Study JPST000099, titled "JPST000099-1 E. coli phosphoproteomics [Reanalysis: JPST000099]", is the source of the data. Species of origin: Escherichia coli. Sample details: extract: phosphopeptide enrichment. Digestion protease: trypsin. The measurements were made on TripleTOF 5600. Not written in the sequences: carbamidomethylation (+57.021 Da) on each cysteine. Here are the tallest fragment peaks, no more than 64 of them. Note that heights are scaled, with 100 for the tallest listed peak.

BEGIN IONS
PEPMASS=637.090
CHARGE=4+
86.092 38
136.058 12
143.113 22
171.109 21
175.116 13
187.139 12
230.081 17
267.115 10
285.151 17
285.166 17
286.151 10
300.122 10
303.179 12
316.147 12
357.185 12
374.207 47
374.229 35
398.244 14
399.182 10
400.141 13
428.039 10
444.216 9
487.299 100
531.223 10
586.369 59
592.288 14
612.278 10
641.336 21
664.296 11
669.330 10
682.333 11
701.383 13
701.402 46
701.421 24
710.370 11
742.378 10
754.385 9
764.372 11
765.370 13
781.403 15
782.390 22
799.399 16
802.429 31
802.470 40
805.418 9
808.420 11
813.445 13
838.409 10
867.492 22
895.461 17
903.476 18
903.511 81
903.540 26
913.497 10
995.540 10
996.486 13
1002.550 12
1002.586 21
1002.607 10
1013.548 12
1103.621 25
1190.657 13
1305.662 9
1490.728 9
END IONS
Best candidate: AVNLNEGTLTLNDSTVTTDVIAQR [0.99]
Explained intensity: 42%
Bonds covered: 17 of 23
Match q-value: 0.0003
From protein: Antigen 43 (flu, P39180)
Position in protein: 511-534
Species: Escherichia coli
Assignments:
175.116 y1
303.179 y2
487.299 y4
586.369 y5
701.402 y6
802.429 y7
903.476 y8
1002.550 y9
1103.621 y10
1190.657 y11
1305.662 y12
710.370 y13²⁺
171.109 b2
285.151 b3
398.244 b4
641.336 b6
799.399 b8
285.166 y2-H2O
286.151 y2-NH3
357.185 y3-NH3
808.420 y15-H2O²⁺
895.461 b9-NH3
996.486 b10-NH3